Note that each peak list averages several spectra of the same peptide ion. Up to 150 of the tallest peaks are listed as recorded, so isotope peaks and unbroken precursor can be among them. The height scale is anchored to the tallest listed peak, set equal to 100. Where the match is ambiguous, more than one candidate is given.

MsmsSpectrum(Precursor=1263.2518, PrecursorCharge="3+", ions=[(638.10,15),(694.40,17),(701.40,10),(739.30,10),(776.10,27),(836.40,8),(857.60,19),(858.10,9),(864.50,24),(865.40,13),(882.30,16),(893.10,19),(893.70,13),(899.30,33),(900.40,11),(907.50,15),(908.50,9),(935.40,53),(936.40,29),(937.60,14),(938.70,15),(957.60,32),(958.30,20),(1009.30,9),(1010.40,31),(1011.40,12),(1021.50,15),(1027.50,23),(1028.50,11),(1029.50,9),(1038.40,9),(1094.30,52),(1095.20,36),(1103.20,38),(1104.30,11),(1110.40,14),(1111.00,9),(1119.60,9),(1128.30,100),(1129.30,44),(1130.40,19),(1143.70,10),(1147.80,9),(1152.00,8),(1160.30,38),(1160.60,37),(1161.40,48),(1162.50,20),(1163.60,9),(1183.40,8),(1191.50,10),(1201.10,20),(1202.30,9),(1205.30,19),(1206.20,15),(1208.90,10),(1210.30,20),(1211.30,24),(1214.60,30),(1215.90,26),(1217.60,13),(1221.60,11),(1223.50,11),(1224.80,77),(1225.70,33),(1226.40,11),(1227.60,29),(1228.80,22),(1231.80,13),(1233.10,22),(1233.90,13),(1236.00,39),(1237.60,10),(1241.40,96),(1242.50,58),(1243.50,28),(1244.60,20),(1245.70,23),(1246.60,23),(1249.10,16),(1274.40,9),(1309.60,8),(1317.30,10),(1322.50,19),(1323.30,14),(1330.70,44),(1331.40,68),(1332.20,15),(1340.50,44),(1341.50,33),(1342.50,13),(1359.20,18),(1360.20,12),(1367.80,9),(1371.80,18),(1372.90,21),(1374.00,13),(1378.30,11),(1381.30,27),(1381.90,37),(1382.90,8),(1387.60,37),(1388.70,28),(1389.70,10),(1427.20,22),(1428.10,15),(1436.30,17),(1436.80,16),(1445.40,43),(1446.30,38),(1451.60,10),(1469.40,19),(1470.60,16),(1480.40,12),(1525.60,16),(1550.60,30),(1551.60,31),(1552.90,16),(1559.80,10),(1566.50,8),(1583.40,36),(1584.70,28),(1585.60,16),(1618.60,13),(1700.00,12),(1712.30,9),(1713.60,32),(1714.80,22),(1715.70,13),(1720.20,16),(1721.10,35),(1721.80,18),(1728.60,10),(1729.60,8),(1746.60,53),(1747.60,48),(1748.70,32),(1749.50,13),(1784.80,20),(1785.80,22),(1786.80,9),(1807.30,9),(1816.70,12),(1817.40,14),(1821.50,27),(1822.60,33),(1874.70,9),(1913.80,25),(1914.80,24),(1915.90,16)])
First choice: RHPYFYAPELLYYAEKYNEVLTQC(cam)C(cam)TESDK (confident, 99%)
Modified residues: carbamidomethylation on C24 and carbamidomethylation on C25
Molecular formula: C171H247N41O53S2
Calculated monoisotopic mass: 3786.7334 Da
Matched intensity: 44%
Species: Rattus norvegicus
Order taken from the database: R1-A7, P8-E9, C25-E27, S28-D29
Peak labels:
694.40: b(11)(2+)
739.30: y(6)
899.30: y(7)
900.40: y(7) M+1
935.40: b(7)
936.40: b(7) M+1
957.60: b(15)(2+)
1009.30: y(8)-H2O
1021.50: b(16)(2+)
1103.20: b(17)(2+)
1119.60: y(18)(2+)
1128.30: y(9)
1129.30: y(9) M+1
1152.00: b(18)-NH3(2+)
1160.30: b(18)(2+)
1161.40: b(9)
1162.50: b(9) M+1
1201.10: y(19)(2+)
1214.60: b(29)(3+)
1224.80: b(19)(2+)
1241.40: y(10)
1242.50: y(10) M+1
1322.50: y(11)-H2O
1323.30: y(11)-H2O M+1
1330.70: b(21)(2+)
1340.50: y(11)
1341.50: y(11) M+1
1381.30: b(22)(2+)
1387.60: b(11)
1388.70: b(11) M+1
1427.20: y(23)(2+)
1445.40: b(23)(2+)
1550.60: b(12)
1551.60: b(12) M+1
1566.50: y(13)-NH3
1713.60: b(13)
1720.20: b(27)(2+)
1728.60: y(14)-H2O
1746.60: y(14)
1747.60: y(14) M+1
1784.80: b(14)
1785.80: b(14) M+1
1821.50: b(29)(2+)
1874.70: y(15)
1913.80: b(15)
1914.80: b(15) M+1

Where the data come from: Organism(s): Rattus norvegicus. Fragmentation was carried out by CID. The fragment scans are low resolution (about ±0.5 m/z).